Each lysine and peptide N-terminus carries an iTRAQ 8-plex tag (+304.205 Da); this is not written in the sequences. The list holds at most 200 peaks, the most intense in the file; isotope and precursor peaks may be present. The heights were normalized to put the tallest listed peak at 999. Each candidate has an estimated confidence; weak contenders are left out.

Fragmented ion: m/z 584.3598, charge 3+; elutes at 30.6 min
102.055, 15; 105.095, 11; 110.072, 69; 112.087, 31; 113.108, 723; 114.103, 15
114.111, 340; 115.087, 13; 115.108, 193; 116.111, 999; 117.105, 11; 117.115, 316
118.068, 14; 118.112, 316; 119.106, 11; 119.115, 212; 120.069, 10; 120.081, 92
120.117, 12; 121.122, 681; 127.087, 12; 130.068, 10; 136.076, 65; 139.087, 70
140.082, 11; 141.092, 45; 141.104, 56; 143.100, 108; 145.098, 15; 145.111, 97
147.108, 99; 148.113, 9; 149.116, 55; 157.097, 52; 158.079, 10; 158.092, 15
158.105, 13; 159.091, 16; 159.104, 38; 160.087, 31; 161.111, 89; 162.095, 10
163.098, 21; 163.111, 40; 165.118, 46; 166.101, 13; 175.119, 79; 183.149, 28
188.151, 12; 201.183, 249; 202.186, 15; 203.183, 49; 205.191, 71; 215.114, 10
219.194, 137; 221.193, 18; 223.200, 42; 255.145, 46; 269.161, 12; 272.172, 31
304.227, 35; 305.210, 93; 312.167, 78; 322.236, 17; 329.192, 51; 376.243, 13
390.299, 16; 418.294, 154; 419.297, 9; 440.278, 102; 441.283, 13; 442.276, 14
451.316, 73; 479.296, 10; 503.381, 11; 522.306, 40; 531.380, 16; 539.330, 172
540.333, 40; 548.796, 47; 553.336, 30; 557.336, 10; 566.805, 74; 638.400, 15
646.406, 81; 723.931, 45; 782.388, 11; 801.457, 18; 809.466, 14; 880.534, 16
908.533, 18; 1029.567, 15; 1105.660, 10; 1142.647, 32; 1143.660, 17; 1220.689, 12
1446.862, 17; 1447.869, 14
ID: LIDLLEEGLK (35%)
Annotation: reporter ion (116.111) | reporter ion (113.108) | reporter ion (121.122) | reporter ion (114.111) | reporter ion (118.112) | reporter ion (117.115) | reporter ion (119.115) | reporter ion (115.108) | b1 (418.294) | intact tag (305.210) | b3 (646.406) | y1 (451.316) | y7 2+ (553.336) | a1 (390.299) | b2 (531.380) | reporter ion (114.103) | imm(E) (102.055) | y8 (1220.689) | reporter ion (120.117) | reporter ion (119.106) | a2 (503.381) | reporter ion (117.105) | y7 (1105.660) | b1 iso1 (419.297)

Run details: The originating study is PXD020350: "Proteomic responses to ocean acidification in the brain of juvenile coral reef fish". Species: Acanthochromis polyacanthus. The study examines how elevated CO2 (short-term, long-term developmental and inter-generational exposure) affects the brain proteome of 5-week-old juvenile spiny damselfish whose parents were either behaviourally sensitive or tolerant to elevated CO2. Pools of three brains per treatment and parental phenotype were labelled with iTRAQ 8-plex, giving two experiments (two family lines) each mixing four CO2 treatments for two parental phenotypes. Sample conditions: material: whole brain; time: juvenile, 5 weeks old; extract: protein, tryptic peptides, SCX fractionated; mixed channels: control and elevated CO2 (short-term, long-term, inter-generational) for sensitive and tolerant parental phenotypes. The sample was digested using trypsin. Instrument: Q Exactive HF.